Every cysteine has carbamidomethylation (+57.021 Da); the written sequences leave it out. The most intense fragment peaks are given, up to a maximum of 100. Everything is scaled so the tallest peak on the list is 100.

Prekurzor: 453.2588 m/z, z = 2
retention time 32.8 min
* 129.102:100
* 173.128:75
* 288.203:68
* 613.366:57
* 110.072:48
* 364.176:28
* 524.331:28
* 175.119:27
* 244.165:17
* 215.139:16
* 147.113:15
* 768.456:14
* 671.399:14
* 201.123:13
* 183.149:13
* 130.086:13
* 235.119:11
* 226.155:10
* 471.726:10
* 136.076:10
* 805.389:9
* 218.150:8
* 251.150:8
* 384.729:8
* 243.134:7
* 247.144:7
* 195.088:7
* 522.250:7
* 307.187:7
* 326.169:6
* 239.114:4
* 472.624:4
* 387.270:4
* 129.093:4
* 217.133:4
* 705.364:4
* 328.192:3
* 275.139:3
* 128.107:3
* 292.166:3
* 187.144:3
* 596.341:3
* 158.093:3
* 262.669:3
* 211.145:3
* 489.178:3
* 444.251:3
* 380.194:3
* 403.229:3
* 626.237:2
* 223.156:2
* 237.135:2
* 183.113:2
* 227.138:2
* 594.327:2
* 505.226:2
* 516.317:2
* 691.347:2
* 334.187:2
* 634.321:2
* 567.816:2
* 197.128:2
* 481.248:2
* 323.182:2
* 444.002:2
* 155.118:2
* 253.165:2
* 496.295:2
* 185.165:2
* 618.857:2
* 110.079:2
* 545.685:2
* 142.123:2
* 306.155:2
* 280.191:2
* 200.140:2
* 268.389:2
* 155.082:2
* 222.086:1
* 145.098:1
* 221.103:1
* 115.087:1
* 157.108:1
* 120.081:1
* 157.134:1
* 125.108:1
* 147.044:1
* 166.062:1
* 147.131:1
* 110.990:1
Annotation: 175.119 = y1 +R, 288.203 = y2 +I, 387.270 = y3 +V, 524.331 = y4 +H, 262.669 = y4²⁺, 671.399 = y5 +F, 768.456 = y6 +P, 384.729 = y6²⁺, 235.119 = b2 +HP, 157.108 = y1-H2O, 158.093 = y1-NH3, 364.176 = b3-H2O, 444.251 = prec-H2O²⁺, 110.072 = immonium H, 120.081 = immonium F
Best match: HPFHVIR 99%
Monoisotopic mass: 904.5032 Da
Error: -0.1 ppm
Explained intensity: 33%
Neutral mass: 904.503 Da
Order taken from the database: none

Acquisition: The sample material stems from Homo sapiens. Peptides were fragmented with HCD.